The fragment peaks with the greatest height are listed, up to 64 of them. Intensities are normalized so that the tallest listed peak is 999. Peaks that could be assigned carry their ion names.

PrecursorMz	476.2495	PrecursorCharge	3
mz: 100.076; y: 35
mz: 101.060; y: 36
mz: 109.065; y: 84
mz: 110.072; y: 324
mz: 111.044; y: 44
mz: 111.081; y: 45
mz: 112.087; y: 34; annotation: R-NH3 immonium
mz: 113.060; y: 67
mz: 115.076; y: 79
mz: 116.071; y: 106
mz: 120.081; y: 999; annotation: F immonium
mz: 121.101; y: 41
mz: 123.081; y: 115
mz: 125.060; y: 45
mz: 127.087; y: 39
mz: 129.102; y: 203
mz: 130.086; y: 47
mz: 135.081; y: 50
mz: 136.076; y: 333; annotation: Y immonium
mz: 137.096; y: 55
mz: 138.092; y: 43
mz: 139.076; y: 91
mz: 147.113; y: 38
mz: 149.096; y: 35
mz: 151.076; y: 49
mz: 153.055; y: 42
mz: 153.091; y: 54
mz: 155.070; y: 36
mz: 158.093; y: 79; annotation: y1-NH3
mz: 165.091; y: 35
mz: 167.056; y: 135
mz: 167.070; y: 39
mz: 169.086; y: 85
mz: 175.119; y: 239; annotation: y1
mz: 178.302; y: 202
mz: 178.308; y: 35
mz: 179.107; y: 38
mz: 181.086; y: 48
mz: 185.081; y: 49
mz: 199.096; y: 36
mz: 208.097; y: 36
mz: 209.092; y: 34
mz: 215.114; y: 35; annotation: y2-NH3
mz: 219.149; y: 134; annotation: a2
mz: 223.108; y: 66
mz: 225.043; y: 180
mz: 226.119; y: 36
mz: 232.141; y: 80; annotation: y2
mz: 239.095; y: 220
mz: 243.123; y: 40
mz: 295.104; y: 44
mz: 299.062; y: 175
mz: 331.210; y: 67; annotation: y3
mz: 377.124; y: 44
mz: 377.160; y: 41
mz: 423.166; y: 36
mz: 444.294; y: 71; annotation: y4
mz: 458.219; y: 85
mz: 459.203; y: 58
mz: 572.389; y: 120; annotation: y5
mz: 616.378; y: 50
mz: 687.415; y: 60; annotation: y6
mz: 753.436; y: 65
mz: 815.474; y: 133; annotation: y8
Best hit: FVDSYGADKLVGR
How sure: high
Alternatives: n/a
Formula: C64H99N17O20 | Calculated mass: 1425.7252 Da | Intensity explained: 39% | From protein: Trifunctional enzyme subunit alpha, mitochondrial (O3P69_019337, A0AAW0SVH0) | Position in protein: 717-729 | Protein's organism: Scylla paramamosain | Order not shown by the fragments: F1-Y5, G6-A7

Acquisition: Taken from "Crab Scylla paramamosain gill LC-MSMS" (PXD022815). The sample under study is from Scylla paramamosain. Cleavage enzyme: trypsin. Run on Orbitrap Fusion Lumos, fragmented with HCD.